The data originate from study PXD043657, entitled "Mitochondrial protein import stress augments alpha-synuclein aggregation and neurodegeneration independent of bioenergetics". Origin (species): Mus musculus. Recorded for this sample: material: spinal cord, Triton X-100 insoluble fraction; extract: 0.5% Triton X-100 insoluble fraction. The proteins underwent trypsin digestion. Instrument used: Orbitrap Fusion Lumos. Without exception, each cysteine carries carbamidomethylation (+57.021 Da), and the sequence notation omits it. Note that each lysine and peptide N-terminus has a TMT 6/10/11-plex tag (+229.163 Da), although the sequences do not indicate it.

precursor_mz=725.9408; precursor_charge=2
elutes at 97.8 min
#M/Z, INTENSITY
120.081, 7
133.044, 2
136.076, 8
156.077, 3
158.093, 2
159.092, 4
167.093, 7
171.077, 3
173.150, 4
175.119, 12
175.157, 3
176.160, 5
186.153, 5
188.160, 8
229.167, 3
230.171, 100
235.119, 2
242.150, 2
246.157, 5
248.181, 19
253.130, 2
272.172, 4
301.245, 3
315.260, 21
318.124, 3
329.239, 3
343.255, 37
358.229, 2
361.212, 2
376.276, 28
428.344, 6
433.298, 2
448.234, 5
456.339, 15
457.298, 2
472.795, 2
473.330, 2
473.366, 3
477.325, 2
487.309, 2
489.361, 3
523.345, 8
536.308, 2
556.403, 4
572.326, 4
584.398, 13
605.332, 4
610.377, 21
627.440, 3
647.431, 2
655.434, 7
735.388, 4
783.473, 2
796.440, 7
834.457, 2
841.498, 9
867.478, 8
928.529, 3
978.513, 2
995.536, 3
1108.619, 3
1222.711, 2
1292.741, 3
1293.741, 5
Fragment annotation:
ion	m/z
y(1)	376.276
y(2)	523.345
y(3)	610.377
y(5)	796.440
y(6)	867.478
y(7)	995.536
y(8)	1108.619
b(1)	343.255
b(2)	456.339
b(3)	584.398
b(4)	655.434
b(6)	841.498
b(7)	928.529
y(7)-NH3	978.513
a(1)	315.260
a(2)	428.344
a(3)	556.403
a(4)	627.440
internal-LQ	242.150
imm F	120.081
tag ion	230.171
Top hit: LLQAADSFK
Confidence: very high
Molecular formula: C61[13C]8H113N13[15N]2O18 | Precursor mass error: +5.1 ppm | Matched intensity: 65% | Bonds covered: 7 of 8 | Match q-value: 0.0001 | Source protein: Mitochondrial tRNA-specific 2-thiouridylase 1 (Trmu, Q9DAT5) | Position in protein: 163-171 | Organism: Mus musculus | Stretches of unproven order: A5-D6